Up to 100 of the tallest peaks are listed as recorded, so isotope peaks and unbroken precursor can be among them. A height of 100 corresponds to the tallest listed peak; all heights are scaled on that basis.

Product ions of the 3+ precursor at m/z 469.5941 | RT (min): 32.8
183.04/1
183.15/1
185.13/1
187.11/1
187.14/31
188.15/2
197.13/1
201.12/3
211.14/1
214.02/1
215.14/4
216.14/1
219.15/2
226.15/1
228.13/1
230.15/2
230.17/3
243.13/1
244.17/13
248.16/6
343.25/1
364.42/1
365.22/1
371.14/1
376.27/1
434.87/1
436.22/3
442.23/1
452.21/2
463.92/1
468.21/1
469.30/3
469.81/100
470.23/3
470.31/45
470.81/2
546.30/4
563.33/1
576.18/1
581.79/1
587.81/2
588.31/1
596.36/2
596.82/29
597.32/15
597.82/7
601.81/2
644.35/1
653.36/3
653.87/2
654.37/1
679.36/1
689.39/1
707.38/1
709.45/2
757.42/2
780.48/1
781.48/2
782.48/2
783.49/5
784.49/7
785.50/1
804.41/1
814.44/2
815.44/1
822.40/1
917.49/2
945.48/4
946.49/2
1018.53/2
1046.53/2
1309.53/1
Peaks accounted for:
187.14	a2
188.15	a2 isotope
197.13	b2-H2O
215.14	b2
216.14	b2 isotope
230.15	y2-H2O
248.16	y2
436.22	y4
546.30	y10++
587.81	y11-H2O++
588.31	y11-H2O++ isotope
596.82	y11++
597.32	y11++ isotope
597.82	y11++ 2nd isotope
644.35	y12-H2O++
653.36	y12++
707.38	y7
822.40	y8
Call: TLTIRDTGIGMTK (98%)
Modifications: none | Formula: C59H107N17O20S | Monoisotopic mass: 1405.7599 Da | Precursor error: +0.4 ppm | Share of listed intensity explained: 32% | Cleavages seen: 7 of 12 | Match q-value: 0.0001 | From protein: Heat shock protein hsp90-like protein (CTHT_0068330, G0SH15) | Position in protein: 75-87 | Species: Chaetomium thermophilum

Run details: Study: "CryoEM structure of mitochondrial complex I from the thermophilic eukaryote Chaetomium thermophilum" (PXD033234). The material is from Thermochaetoides thermophila. Experimental condition: material: purified mitochondrial complex I. Protein digestion was performed with trypsin. The instrument was Orbitrap Fusion Lumos, and the fragmentation method was HCD.